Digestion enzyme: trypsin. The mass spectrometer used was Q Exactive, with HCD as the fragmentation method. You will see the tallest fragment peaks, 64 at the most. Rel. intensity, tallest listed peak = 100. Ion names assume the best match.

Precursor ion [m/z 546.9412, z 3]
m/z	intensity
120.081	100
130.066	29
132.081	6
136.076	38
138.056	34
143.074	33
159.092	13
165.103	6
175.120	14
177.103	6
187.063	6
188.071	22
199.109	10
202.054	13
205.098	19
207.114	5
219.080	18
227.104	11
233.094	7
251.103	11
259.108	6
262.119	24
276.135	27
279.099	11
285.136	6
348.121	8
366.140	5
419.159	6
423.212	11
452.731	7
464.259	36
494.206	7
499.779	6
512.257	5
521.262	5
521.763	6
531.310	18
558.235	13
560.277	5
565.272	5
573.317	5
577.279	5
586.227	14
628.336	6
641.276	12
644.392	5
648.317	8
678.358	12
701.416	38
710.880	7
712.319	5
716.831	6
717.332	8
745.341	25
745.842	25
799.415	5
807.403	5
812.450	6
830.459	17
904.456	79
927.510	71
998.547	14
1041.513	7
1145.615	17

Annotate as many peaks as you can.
{"F immonium": 120.081, "y8": 927.510, "y6": 701.416, "y8++": 464.259, "y4": 531.310, "b2": 219.080, "y7": 830.459, "y10": 1145.615, "y9": 998.547, "b5": 641.276, "b6-CH4SO": 648.317, "b4": 494.206, "y12++": 710.880, "y9++": 499.779, "y7-H2O": 812.450, "y11-H2O++": 628.336, "y5": 644.392, "y10++": 573.317, "b6": 712.319, "b5-CH4SO": 577.279}

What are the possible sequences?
{"AM(ox)FQFAPEGIMRPK": "secure, 99%"}
Looks chimeric with: FGDEFHPELQFDR [z=3] - y1 175.120, b2 205.098, y4 565.272, y5 678.358, y6 807.403, y7 904.456, y8 1041.513